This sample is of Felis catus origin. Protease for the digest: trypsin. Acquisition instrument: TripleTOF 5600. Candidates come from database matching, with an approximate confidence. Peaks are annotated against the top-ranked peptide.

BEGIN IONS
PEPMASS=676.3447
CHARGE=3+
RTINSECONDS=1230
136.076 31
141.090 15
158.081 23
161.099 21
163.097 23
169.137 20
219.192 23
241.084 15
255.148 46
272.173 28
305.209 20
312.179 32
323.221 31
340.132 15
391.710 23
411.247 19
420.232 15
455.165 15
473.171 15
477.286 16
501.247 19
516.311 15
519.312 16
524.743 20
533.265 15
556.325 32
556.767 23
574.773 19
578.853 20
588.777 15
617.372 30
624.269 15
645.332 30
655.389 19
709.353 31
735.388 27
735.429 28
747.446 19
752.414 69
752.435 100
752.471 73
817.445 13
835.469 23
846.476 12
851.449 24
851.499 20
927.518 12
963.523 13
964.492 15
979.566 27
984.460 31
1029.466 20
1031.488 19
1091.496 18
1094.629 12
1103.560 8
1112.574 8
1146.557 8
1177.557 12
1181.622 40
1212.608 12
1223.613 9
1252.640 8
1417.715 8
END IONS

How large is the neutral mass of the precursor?
Applying (m/z − 1.00728) × 3 yields 2026.012 Da.

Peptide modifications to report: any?
Yep: an iTRAQ 8-plex tag on the N-terminus and oxidation on M1.

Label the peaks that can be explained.
  255.148 y2-NH3
  272.173 y2
  516.311 b2-CH4SO
  524.743 b6^2
  556.325 y5
  588.777 b7^2
  655.389 y6
  709.353 b3
  735.429 y7-NH3
  752.435 y7
  851.499 y8
  979.566 y9
  1181.622 y11

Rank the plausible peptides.
(+304.21)-M(+15.99)QEHSDQVPVGNIPR - firm

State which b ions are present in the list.
b3, b6 and b7.

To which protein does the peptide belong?
DNA replication licensing factor MCM7 (MCM7, A0ABI7W5K8), residues 237 to 251.